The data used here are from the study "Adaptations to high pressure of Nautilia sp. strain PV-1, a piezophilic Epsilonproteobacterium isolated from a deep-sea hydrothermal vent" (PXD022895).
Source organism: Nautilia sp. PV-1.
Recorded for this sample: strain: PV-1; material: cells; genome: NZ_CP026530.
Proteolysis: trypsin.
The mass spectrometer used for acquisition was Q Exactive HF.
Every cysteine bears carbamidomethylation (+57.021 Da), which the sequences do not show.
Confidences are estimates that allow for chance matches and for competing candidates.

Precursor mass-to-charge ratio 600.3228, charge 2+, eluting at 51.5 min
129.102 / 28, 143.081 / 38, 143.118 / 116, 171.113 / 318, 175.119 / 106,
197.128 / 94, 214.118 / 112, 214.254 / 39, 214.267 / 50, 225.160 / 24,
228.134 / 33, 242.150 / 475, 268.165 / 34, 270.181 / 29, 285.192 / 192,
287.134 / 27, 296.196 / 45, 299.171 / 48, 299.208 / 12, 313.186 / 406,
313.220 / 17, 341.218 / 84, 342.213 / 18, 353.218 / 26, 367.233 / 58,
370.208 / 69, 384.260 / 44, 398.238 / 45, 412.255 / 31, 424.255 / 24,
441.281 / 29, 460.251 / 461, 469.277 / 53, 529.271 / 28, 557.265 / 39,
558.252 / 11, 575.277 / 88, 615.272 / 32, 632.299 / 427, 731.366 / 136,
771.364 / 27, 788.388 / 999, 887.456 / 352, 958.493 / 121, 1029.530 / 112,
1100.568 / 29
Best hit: VAAAVGVGN(deam)GVER [0.99]
Modified residues: deamidation on N9 | Chemical formula: C50H86N16O18 | Monoisotopic mass: 1198.6306 Da | Error: +0.4 ppm | Intensity explained: 87% | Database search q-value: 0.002 | Protein match: Inosine-5'-monophosphate dehydrogenase (guaB, B9L902) | Residues: 218-230
Identified fragments: 175.119 y1 +R | 460.251 y4 +GVE | 575.277 y5 +N(deam) | 632.299 y6 +G | 731.366 y7 +V | 788.388 y8 +G | 887.456 y9 +V | 958.493 y10 +A | 1029.530 y11 +A | 1100.568 y12 +A | 171.113 b2 +VA | 242.150 b3 +A | 313.186 b4 +A | 412.255 b5 +V | 469.277 b6 +G | 287.134 y2-NH3 | 557.265 y5-H2O | 558.252 y5-NH3 | 615.272 y6-NH3 | 771.364 y8-NH3 | 143.118 a2 | 285.192 a4 | 384.260 a5 | 441.281 a6 | 143.081 int. AA | 214.118 int. AAA | 228.134 int. AVG | 299.171 int. AAVG